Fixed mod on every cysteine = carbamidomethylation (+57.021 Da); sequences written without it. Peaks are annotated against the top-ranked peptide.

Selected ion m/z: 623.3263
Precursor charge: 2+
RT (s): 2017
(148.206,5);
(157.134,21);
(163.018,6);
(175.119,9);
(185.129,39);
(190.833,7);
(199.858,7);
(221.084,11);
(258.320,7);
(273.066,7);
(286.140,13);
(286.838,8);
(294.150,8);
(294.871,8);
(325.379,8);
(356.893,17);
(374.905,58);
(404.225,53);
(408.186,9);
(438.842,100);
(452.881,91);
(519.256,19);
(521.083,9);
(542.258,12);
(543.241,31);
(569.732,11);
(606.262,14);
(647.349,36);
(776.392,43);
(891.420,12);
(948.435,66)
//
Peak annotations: y1 +R 175.119 | y3 +QT 404.225 | y4 +D 519.256 | y5 +K 647.349 | y6 +E 776.392 | y7 +D 891.420 | y8 +G 948.435 | b2 +LA 185.129 | a2 157.134 | int IGD 286.140
Best candidate: LAIGDEKDQTR
How sure: secure, 99%
Chemical formula: C51H88N16O20
Precursor mass error: +1.6 ppm
Explained intensity: 42%
Neutral mass: 1244.638 Da

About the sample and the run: Species: Homo sapiens. Peptide fragmentation: HCD.